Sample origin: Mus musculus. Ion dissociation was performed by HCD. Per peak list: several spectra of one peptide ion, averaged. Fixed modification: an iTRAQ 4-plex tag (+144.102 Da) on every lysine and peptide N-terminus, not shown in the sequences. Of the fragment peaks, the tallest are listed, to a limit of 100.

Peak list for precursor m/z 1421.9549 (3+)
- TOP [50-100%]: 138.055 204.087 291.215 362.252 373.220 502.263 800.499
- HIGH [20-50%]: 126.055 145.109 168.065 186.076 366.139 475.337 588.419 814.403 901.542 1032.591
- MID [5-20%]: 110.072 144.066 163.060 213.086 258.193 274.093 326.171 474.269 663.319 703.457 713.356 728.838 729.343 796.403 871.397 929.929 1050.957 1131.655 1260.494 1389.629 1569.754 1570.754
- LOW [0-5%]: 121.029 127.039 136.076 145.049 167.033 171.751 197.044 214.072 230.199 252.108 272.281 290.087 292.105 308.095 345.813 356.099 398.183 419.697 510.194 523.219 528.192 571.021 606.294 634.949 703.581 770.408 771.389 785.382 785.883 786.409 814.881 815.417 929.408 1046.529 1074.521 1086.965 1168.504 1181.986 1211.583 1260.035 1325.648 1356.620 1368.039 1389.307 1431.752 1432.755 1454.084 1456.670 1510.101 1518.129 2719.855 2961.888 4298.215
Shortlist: {"IDEPNTPYHNMIGDDEDAYS[+79.9663]DSEGNEVMTPDILAK": "moderate, 70%", "IDEPNTPYHNMIGDDEDAYSDS[+79.9663]EGNEVMTPDILAK": "very low, 30%"}
The fragments leave the site open.
From protein: Protein phosphatase inhibitor 2 (Ppp1r2, Q9DCL8)
Ions assigned (top candidate): 291.215 y1; 362.252 y2; 475.337 y3; 588.419 y4; 703.457 y5; 800.499 y6; 901.542 y7; 1032.591 y8; 1131.655 y9; 1431.752 y12; 258.193 b1; 373.220 b2; 502.263 b3; 713.356 b5; 814.403 b6; 1074.521 b8; 1211.583 b9; 606.294 b9^2; 663.319 b10^2; 1456.670 b11; 728.838 b11^2; 1569.754 b12; 785.382 b12^2; 871.397 b14^2; 1050.957 b17^2; 815.417 y14-18^2; 796.403 b6-18; 1260.035 b21-98^2; 1518.129 b26-98^2; 230.199 a1; 474.269 a3; 786.409 a6; 1046.529 a8; 1389.307 prec-98^3; 213.086 internal-PD; 252.108 internal-HN; 326.171 internal-PDI; 398.183 internal-PYH; 110.072 imm H; 136.076 imm Y; 145.109 whole tag; 729.343 b11^2 13C; 785.883 b12^2 13C; 1389.629 prec-98^3 13C; 1432.755 y12 13C; 1570.754 b12 13C